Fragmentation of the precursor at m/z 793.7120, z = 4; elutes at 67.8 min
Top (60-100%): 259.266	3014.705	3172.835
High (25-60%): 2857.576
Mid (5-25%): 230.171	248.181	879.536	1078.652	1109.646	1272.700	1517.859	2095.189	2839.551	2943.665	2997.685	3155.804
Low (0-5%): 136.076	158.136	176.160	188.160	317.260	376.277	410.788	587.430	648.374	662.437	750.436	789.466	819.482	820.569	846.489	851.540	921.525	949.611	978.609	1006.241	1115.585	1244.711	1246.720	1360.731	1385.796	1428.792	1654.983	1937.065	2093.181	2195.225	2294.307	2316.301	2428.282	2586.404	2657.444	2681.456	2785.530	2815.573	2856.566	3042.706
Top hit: (tmt)-K(tmt)YEVMYIIRPNIDEESK(tmt)K(tmt) - 90%
Precursor error: +0.1 ppm
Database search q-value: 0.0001
Protein match: Small ribosomal subunit protein bS6 (rpsF, P21468)
Residues: 3-20
Protein's organism: Bacillus subtilis
Measured neutral mass: 3170.819 Da
Order not fixed by the main ion series: Y2-E3, I8-R9, P10-D13, S16-K17
Annotation: 136.076 -> immonium Y | 230.171 -> tag ion | 376.277 -> y1 | 410.788 -> y3^2 | 587.430 -> b1 | 750.436 -> y9-18^2 | 819.482 -> b9-17^2 | 820.569 -> y3 | 851.540 -> a3 | 879.536 -> b3 | 949.611 -> y4 | 978.609 -> b4 | 1078.652 -> y5 | 1109.646 -> b5 | 1244.711 -> a6 | 1272.700 -> b6 | 1385.796 -> b7 | 1517.859 -> y9 | 1654.983 -> b9

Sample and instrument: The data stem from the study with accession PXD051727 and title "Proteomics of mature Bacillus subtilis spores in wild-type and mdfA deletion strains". Sample organism: Bacillus subtilis PY79. Sample conditions: strain: PY79; material: mature spores; extract: high pH reversed-phase peptide fraction; fraction: 6. Protein digestion was performed with trypsin. The experiment used Orbitrap Fusion as its mass spectrometer.